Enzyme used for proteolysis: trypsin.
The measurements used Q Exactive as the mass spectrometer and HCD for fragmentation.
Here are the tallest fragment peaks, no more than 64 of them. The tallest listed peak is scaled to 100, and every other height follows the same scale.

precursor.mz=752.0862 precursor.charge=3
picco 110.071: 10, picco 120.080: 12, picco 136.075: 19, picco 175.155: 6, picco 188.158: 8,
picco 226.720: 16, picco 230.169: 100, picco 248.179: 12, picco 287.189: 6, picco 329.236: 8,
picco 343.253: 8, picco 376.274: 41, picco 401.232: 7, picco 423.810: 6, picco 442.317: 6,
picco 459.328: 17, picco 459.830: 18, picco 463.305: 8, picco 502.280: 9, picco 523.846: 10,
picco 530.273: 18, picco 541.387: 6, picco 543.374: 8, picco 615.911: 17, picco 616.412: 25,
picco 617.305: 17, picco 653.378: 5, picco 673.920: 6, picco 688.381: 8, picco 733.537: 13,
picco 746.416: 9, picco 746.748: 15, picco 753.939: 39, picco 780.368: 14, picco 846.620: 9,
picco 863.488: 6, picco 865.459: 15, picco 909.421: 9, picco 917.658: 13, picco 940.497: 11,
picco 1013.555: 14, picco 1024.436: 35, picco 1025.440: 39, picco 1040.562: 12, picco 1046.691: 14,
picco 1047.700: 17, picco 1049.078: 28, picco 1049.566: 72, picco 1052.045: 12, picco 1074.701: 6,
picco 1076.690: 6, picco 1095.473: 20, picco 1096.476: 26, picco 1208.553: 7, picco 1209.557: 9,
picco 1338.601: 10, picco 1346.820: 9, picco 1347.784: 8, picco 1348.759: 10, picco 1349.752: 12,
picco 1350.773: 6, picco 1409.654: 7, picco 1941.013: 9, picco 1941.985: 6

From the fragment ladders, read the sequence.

The precursor is at m/z 752.0862, its charge is 3+, and its neutral mass is 2253.237 Da.

y series, read from the C-terminus, starting from water plus a proton (19.018):
y1 376.274: +357.256 = K(+229.16)
y2 733.537: +357.263 = K(+229.16)
y3 846.620: +113.083 = L/I
y4 917.658: +71.038 = A
y5 1046.691: +129.033 = E
End of the y ladder to MH+: 1207.55 = a gap that this step does not resolve

b series read N-terminus first; origin at a proton (1.007):
b1 287.189: +286.182 = G with the terminal +229.16
b2 401.232: +114.043 = N
b3 530.273: +129.041 = E
b4 617.305: +87.032 = S
b5 780.368: +163.063 = Y
b6 909.421: +129.053 = E
b7 1024.436: +115.015 = D
b8 1095.473: +71.037 = A
b9 1208.553: +113.080 = L/I

We match the spectrum to (+229.16)-GNESYEDAIEALK(+229.16)K(+229.16), calculated mass 2253.246 Da. The ladders do not distinguish L from I.

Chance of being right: 0.99
Interpreted peaks: whole tag = 230.169, y1 = 376.274, b7 isotope = 1025.440, b7 = 1024.436, b8 isotope = 1096.476, y7++ isotope = 616.412, b8 = 1095.473, immonium Y = 136.075, b3 = 530.273, y4++ isotope = 459.830, b4 = 617.305, y4++ = 459.328, y7++ = 615.911, y5 isotope = 1047.700, p-NH3+++ isotope = 746.748, y5 = 1046.691, b5 = 780.368, y2 = 733.537, y4 = 917.658, y5++ = 523.846, b6 = 909.421, y3 = 846.620, b9 isotope = 1209.557, p-NH3+++ = 746.416, a3 = 502.280, b2 = 401.232, b9 = 1208.553, y3++ = 423.810, b1 = 287.189